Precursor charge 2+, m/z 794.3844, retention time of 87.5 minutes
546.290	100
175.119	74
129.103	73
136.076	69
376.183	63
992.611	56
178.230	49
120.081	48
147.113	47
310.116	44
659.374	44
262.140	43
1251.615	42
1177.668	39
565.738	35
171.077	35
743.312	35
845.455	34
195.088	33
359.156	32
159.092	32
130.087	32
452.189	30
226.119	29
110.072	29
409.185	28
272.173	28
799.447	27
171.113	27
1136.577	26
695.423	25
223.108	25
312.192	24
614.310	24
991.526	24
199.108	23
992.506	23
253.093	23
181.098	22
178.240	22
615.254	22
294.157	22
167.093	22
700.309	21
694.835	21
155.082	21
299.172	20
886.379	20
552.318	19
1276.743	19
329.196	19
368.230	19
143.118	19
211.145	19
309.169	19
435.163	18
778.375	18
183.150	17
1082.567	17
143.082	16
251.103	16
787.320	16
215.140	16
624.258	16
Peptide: [+43.0058]-VGHDYQWIGLNDK
Confidence: high
Theoretical neutral mass: 1586.7478 Da | Explained intensity: 41% | Cleavages seen: 10 of 12 | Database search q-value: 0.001 | Organism: Homo sapiens | Residues the ladder does not order: H3-D4, G9-L10
Ions assigned:
ion	m/z
y5	546.290
y1-H2O	129.103
imm Y	136.076
y3	376.183
y1	147.113
int. GHD	310.116
y6	659.374
y2	262.140
b6	743.312
y7	845.455
y3-NH3	359.156
imm W	159.092
y1-NH3	130.087
b4	452.189
imm H	110.072
y9	1136.577
b5	615.254
y11²⁺	694.835
a3	309.169
b1	143.082

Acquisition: Sample species: Homo sapiens. Sample conditions: material: nucleus pulposus; treatment: ex vivo explant culture with heavy arginine and lysine in hypoxia (1% oxygen); time: 7 days; medium: arginine- and lysine-free alpha-MEM with 10% dialysed FBS, Arg6 and Lys4. The enzyme used for digestion was trypsin. Instrument: Orbitrap Fusion Lumos (fragmentation by HCD).